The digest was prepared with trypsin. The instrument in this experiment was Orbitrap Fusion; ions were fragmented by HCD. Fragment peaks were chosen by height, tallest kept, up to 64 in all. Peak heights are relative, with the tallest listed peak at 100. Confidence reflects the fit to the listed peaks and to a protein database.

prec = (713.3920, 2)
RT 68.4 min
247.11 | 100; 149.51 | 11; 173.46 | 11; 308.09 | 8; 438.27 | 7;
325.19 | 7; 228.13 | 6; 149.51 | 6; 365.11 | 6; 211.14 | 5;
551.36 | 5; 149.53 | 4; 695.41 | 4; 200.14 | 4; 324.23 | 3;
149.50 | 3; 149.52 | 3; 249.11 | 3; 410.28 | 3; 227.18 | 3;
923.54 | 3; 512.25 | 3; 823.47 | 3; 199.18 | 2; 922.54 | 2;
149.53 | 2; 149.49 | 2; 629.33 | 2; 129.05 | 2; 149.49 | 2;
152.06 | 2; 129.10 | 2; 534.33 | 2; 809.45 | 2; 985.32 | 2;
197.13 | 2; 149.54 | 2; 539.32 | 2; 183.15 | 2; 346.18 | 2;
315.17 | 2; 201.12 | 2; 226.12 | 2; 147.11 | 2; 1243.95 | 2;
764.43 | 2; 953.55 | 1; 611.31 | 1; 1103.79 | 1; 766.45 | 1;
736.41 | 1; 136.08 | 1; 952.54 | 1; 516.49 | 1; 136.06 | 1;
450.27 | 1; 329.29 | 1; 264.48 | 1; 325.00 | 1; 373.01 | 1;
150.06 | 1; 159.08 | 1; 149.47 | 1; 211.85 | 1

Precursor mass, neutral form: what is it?
1424.769 Da, calculated as (m/z − 1.00728) × 2.

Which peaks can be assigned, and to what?
150.06: y1, 159.08: SA internal, 183.15: PL-CO internal, 197.13: VP internal, 199.18: LI-CO internal, 200.14: a2, 211.14: PL internal, 227.18: LI internal, 228.13: b2, 247.11: y2, 315.17: SAGV internal, 324.23: PLI internal, 325.19: b3, 346.18: y3, 410.28: a4, 438.27: b4, 534.33: b5-NH3, 539.32: PLIGSA internal, 551.36: b5, 695.41: b7, 766.45: b8, 823.47: b9, 922.54: b10, 923.54: b10 iso1

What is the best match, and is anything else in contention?
#1 INPLIGSAGVSAVPM, secure

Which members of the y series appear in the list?
y1, y2 and y3.